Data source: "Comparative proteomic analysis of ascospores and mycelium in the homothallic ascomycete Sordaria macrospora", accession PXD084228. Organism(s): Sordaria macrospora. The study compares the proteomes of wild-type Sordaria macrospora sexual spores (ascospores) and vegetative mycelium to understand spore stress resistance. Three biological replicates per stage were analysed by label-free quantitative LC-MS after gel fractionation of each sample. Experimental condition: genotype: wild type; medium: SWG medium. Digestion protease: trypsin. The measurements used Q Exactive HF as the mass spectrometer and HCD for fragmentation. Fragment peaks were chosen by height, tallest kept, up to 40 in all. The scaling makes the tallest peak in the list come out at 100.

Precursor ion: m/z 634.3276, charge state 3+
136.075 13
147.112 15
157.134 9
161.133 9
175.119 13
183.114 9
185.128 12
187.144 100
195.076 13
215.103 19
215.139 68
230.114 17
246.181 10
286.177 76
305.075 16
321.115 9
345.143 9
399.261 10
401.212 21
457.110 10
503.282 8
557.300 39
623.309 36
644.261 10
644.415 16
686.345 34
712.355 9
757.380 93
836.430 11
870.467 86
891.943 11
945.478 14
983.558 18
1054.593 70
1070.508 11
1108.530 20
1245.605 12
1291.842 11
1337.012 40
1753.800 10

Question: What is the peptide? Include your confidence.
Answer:
1) TQDVIVHYDEVVEQVK (99%)

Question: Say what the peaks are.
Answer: 136.08 -> Y immonium, 147.11 -> y1+, 230.11 -> b2+, 246.18 -> y2+, 345.14 -> b3+, 503.28 -> y4+, 557.30 -> b5+, 623.31 -> y10++, 836.43 -> y14++, 891.94 -> y15-NH3++, 945.48 -> y8+, 1245.61 -> y10+

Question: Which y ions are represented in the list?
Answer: y1, y2, y4, y8, y10 and y14.